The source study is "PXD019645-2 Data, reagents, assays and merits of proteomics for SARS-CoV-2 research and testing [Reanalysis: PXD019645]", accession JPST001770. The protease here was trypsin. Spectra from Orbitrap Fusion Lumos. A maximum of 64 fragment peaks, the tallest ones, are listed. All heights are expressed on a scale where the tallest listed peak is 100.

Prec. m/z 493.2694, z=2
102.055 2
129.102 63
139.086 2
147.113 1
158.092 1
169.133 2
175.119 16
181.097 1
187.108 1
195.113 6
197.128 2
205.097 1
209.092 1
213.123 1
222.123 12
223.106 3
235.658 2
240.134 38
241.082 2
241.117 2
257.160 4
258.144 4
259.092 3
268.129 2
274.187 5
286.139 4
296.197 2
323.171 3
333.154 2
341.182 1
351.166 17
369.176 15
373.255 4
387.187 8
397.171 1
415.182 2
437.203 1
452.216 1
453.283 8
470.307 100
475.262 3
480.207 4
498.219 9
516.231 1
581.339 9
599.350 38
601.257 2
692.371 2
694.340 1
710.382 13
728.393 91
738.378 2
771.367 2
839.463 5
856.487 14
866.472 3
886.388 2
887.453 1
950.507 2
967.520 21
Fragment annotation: 102.055 [a1+], 158.092 [y1-NH3+], 169.133 [int. PV-CO], 175.119 [y1+], 197.128 [int. PV], 235.658 [y4++], 240.134 [b2-H2O+], 241.082 [int. EE-H2O], 241.117 [b2-NH3+], 257.160 [y2-NH3+], 258.144 [b2+], 259.092 [int. EE], 274.187 [y2+], 296.197 [int. PVV], 369.176 [b3-H2O+], 373.255 [y3+], 387.187 [b3+], 453.283 [y4-NH3+], 470.307 [y4+], 498.219 [b4-H2O+], 516.231 [b4+], 581.339 [y5-H2O+], 599.350 [y5+], 694.340 [b6-H2O+], 710.382 [y6-H2O+], 728.393 [y6+], 839.463 [y7-NH3+], 856.487 [y7+]
Candidate peptides:
1. EKEEPVVR [very strong]
Formula: C42H72N12O15
Calculated mass: 984.5240 Da
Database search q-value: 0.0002
Measured neutral mass: 984.524 Da
Residues whose order the peaks leave open: none